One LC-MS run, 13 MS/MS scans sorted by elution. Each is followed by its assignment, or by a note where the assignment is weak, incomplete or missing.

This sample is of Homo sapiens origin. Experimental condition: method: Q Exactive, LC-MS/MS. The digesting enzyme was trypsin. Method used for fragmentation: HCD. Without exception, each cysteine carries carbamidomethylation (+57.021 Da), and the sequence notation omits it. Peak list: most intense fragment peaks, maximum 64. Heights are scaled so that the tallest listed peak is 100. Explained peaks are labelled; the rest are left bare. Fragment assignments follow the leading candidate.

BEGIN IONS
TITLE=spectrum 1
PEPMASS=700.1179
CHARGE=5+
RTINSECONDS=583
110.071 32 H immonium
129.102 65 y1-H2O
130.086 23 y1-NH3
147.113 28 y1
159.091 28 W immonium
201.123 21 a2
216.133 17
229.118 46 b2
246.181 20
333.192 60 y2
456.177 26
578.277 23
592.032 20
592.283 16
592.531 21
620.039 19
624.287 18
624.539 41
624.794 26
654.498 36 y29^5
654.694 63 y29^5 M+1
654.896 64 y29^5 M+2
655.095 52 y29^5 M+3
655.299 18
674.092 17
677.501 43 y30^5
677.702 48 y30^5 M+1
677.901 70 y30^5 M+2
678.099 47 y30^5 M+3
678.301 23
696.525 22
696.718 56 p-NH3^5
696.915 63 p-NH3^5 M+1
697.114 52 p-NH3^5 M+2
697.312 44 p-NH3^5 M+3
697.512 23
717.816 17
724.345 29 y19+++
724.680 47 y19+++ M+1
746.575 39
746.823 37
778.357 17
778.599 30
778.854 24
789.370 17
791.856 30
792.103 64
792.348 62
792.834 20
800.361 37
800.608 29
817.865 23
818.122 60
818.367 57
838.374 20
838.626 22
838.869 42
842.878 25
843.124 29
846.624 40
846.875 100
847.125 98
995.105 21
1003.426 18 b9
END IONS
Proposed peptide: IDASKN(+0.98)EEDEGHSNSSPRHSEAATAQREEWK (tentative, 45%); else IDASKNEEDEGHSN(+0.98)SSPRHSEAATAQREEWK (speculative, 5%); else IDASKNEEDEGHSNSSPRHSEAATAQ(+0.98)REEWK (speculative, 5%)
The peaks do not settle the modification site.
Precursor neutral mass: 3495.553 Da

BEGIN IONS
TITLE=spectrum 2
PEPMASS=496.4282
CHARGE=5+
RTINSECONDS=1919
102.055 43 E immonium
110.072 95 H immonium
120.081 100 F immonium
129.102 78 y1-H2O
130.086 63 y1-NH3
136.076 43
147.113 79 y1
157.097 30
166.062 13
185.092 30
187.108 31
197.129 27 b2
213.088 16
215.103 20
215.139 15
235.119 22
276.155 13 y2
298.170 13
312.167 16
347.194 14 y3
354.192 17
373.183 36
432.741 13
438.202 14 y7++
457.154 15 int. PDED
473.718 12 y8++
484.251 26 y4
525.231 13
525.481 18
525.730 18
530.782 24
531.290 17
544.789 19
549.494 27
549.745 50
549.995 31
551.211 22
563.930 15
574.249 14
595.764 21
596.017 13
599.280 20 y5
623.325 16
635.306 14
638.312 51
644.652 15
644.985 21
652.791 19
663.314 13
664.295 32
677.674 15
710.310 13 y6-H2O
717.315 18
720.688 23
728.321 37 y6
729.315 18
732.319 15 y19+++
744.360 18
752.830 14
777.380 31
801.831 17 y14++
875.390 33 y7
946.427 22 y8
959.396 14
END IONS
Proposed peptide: VPSPHETKPDEDAEAFEN(+0.98)HAEK (firm, 99%)
Intensity explained: 44% | Precursor neutral mass: 2477.105 Da

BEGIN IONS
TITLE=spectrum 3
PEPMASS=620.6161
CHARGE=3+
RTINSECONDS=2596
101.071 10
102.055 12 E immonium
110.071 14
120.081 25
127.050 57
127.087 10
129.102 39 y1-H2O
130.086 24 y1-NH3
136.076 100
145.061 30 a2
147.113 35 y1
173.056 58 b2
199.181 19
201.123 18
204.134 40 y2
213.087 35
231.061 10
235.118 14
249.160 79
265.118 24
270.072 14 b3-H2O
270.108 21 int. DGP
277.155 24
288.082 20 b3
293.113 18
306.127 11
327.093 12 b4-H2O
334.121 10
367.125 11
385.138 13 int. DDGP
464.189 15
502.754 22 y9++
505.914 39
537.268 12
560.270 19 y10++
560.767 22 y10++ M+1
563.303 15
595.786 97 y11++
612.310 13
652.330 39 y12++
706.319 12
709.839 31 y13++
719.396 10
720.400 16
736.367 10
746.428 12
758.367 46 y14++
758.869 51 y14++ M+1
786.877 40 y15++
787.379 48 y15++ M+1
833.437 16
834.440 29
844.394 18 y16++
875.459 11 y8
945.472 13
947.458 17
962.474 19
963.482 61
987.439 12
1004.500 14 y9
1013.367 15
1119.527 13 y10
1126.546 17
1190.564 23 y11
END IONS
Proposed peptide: GDDGPDIADEESRGLEGK (firm, 99%)
Intensity explained: 49% | Precursor neutral mass: 1858.826 Da

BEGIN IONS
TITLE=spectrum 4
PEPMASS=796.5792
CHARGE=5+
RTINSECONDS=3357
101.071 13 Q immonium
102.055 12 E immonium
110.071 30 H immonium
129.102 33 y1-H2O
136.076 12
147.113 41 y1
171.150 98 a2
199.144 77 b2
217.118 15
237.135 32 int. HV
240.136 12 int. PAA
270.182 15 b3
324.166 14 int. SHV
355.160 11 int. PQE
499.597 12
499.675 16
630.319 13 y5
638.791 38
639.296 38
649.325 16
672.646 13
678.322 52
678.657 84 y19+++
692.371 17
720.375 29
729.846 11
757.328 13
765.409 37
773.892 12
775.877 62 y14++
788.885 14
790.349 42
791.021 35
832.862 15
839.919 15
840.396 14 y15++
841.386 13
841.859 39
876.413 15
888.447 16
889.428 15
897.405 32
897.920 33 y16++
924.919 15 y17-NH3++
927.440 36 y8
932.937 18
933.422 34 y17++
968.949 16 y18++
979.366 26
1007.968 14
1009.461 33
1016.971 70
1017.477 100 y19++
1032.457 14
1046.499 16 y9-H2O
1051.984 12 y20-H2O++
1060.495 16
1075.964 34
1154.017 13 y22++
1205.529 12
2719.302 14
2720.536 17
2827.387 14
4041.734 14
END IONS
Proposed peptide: VVAPVESHVPESNQAQGESPAAN(+0.98)EGTTVQHPEAPQEEK (fair, 70%); else VVAPVESHVPESN(+0.98)QAQGESPAANEGTTVQHPEAPQEEK (speculative, 10%); else VVAPVESHVPESNQAQ(+0.98)GESPAANEGTTVQHPEAPQEEK (speculative, 5%)
The peaks do not settle the modification site.
Precursor neutral mass: 3977.860 Da

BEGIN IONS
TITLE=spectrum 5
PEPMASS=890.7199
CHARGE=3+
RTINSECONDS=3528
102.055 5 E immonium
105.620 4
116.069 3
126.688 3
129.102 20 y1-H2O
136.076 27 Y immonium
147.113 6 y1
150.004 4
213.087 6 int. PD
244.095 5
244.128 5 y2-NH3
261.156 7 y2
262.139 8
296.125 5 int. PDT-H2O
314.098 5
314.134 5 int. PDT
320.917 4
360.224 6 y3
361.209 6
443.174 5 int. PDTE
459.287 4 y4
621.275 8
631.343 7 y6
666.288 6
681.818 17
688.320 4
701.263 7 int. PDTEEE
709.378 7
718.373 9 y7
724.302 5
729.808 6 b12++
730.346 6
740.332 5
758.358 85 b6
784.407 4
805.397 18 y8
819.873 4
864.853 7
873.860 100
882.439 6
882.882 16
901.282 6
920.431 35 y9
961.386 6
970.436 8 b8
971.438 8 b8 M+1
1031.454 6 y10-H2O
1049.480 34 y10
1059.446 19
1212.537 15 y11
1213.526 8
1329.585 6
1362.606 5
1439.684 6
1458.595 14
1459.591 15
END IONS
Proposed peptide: ASERWQPDTEEEYEDSSGN(+0.98)VVNK (good, 90%); else ASERWQPDTEEEYEDSSGNVVN(+0.98)K (speculative, 5%)
The peaks do not settle the modification site.
Intensity explained: 51% | Precursor neutral mass: 2669.138 Da

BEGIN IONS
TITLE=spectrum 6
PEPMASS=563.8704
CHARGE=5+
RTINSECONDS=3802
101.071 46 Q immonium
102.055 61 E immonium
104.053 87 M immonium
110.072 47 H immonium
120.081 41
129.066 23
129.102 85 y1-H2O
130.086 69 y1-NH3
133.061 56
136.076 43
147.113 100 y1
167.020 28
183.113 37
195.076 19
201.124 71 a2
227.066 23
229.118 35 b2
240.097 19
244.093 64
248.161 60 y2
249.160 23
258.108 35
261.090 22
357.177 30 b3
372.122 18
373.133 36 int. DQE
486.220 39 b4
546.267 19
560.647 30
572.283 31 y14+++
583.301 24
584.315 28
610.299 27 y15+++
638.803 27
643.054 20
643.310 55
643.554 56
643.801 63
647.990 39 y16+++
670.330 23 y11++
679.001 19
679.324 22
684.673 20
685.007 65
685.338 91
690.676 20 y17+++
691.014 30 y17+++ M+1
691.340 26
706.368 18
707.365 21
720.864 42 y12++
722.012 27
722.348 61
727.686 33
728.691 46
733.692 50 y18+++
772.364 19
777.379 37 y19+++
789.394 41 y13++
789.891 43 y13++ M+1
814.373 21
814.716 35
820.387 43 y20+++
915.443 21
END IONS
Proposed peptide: LDQEMEQLNHHTTTRTQMEMLTK (firm, 99%)
Intensity explained: 47% | Precursor neutral mass: 2814.316 Da

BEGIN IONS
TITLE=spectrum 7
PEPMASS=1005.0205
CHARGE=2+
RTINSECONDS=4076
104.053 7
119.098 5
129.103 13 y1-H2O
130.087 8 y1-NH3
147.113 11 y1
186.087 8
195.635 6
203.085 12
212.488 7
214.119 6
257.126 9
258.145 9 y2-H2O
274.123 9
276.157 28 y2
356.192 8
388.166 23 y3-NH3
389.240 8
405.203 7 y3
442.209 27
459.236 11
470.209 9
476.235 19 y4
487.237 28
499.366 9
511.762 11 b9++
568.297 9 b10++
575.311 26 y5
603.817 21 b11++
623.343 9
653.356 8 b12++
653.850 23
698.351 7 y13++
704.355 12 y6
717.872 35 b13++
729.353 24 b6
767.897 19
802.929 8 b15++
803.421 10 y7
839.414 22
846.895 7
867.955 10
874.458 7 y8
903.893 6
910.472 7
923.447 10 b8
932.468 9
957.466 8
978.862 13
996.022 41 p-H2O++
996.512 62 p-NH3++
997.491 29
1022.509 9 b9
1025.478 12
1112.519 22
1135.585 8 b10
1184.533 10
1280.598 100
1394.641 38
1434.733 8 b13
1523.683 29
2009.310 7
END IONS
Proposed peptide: ESLRQDGHVLAVEVAEEK (firm, 99%)
Intensity explained: 44% | Precursor neutral mass: 2008.026 Da

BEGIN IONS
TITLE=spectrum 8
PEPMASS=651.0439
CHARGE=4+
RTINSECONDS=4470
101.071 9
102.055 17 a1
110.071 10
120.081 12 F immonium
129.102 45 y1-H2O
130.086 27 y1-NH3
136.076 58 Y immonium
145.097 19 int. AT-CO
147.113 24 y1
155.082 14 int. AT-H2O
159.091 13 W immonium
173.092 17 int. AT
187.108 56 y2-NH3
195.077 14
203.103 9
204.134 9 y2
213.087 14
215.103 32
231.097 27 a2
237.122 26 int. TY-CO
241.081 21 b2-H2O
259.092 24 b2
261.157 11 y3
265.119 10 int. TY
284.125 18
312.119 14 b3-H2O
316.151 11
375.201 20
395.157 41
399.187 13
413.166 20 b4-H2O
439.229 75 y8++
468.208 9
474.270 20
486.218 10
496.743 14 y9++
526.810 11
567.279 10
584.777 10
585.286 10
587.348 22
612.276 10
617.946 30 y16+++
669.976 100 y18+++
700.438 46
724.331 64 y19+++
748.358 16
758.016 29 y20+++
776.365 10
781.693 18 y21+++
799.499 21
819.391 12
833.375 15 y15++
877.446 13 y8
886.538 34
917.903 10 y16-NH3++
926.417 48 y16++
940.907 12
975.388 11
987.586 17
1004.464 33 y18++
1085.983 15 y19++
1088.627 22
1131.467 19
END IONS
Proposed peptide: EEATYGVWAERDSDDERPSFGGK (firm, 99%)
Intensity explained: 64% | Precursor neutral mass: 2600.146 Da

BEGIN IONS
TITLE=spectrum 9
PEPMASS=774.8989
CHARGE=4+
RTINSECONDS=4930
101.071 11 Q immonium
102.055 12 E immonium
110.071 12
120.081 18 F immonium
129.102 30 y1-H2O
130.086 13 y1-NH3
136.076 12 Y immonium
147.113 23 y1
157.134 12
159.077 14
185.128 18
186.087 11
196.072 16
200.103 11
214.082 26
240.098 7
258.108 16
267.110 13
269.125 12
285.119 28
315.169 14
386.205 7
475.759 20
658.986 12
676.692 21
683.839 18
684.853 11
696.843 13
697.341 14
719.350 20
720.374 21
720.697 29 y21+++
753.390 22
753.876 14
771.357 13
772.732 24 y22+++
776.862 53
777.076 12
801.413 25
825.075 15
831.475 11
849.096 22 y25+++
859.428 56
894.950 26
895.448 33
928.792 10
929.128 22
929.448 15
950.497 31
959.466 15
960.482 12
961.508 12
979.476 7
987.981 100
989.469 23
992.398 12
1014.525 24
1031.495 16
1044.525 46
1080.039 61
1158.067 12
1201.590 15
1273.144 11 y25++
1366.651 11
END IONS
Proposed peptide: IYFQAASRAN(+0.98)GETKIDCVQVATKGAATPK (tentative, 50%); else IYFQAASRANGETKIDCVQ(+0.98)VATKGAATPK (speculative, 5%)
The peaks do not settle the modification site.
Precursor neutral mass: 3095.566 Da

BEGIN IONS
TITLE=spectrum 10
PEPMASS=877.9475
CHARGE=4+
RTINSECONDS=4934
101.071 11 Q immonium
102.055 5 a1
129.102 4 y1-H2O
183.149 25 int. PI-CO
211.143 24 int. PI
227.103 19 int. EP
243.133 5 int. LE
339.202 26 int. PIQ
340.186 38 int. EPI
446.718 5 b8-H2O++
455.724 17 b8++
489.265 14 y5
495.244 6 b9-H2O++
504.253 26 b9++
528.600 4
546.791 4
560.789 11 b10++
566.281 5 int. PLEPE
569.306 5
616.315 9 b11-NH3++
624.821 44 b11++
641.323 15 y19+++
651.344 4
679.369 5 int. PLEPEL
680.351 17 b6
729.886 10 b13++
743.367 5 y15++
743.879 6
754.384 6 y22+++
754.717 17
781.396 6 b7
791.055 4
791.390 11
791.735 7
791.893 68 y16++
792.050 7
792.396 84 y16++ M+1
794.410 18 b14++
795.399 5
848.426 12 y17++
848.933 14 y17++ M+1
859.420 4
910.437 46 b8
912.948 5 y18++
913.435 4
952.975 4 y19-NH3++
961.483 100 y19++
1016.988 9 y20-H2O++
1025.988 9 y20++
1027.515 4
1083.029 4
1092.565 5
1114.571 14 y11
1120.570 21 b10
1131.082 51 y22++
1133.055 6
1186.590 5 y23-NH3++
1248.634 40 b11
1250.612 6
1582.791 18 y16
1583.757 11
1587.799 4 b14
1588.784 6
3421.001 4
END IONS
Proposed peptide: ERGHTVTEPIQPLEPELPGEGQPEARATPGSTK (good, 90%)
Intensity explained: 88% | Precursor neutral mass: 3507.761 Da

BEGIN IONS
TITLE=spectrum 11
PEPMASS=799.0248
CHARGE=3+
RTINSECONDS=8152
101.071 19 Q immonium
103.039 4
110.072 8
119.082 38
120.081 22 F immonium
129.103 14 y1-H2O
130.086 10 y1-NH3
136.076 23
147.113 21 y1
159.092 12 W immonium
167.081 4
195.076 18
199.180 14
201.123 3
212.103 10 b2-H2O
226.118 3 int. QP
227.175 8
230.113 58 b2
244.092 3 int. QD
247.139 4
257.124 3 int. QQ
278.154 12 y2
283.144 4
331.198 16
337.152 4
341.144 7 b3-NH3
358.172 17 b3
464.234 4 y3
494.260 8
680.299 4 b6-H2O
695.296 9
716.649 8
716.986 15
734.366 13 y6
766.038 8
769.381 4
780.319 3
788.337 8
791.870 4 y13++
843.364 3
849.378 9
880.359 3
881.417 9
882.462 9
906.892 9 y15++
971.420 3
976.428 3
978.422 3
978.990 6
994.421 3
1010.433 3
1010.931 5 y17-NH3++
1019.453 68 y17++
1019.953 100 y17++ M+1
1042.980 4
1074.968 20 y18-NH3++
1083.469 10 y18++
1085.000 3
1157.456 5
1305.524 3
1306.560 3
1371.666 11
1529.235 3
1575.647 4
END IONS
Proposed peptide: TQQPQDDFDRSVEDAQAWMK (firm, 99%)
Intensity explained: 60% | Precursor neutral mass: 2394.053 Da

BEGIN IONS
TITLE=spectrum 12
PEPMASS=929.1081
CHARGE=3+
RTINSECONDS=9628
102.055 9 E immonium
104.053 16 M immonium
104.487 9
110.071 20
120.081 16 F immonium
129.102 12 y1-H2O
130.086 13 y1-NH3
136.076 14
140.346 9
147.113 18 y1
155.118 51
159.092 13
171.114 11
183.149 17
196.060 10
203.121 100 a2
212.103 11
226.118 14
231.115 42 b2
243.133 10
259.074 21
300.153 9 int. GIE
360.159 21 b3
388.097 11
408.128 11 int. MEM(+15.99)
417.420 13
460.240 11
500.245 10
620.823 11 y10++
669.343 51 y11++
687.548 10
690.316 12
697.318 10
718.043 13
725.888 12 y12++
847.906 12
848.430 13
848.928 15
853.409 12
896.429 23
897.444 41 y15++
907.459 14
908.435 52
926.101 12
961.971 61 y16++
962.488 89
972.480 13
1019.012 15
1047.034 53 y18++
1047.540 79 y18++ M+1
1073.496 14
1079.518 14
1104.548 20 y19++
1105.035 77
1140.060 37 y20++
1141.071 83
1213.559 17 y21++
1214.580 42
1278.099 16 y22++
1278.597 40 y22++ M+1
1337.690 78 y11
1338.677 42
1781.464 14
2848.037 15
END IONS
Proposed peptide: VMEM(+15.99)ADGIEVEDLPQFTTRSELMK (good, 90%)
Intensity explained: 47% | Precursor neutral mass: 2784.302 Da

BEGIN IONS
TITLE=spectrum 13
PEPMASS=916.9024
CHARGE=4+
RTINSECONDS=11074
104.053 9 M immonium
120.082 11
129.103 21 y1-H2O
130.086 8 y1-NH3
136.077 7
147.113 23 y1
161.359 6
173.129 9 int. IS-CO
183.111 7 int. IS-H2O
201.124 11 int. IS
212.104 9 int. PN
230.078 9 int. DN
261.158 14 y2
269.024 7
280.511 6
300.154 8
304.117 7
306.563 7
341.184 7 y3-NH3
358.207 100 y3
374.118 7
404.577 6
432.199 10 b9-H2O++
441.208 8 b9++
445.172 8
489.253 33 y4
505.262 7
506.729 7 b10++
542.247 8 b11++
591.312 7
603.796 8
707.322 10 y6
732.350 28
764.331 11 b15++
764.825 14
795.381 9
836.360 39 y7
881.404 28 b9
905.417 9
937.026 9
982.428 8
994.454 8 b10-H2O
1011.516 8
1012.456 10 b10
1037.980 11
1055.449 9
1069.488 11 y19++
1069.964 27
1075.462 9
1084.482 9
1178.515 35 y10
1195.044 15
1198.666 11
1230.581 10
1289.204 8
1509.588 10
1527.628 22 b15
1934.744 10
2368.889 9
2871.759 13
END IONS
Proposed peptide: ALHGEATNSMASDNQPEGM(+15.99)ISESLDNLESMMPNK (good, 90%)
Intensity explained: 58% | Precursor neutral mass: 3663.580 Da